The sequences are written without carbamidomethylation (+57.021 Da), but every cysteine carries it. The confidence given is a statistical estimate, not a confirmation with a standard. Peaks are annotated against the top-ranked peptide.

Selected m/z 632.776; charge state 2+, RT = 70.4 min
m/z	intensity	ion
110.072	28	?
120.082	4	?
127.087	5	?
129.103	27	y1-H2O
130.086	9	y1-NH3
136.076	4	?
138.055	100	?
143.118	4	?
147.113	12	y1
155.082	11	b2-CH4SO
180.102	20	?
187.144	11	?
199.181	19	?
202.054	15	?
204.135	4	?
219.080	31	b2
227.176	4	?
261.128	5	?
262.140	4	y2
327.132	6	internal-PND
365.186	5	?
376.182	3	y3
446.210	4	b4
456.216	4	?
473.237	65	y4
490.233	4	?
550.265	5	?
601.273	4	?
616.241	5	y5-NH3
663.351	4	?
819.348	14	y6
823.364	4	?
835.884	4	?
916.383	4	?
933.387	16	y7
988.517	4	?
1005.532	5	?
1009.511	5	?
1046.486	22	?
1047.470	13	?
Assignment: AM(ox)LNWCPNDK
Confidence in the match: 99%
Other candidates: n/a
Modified residues: oxidation on M2; Calculated mass: 1263.5376 Da; Intensity explained: 40%; Protein match: Leucine--tRNA ligase (leuS, P56457); Protein positions: 150-159; Taxon: Helicobacter pylori; Measured neutral mass: 1263.537 Da; Residues whose order the peaks leave open: A1-M2, W5-C6
Probably co-isolated: IM(ox)QTLIGQSMK (2+), giving b2 261.13, y3 365.19, b4 490.23, y5 550.27, y6 663.35, b9 988.52

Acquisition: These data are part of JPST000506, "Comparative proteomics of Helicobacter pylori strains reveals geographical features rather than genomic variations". Sample details: organism: Helicobacter pylori. Digested with trypsin.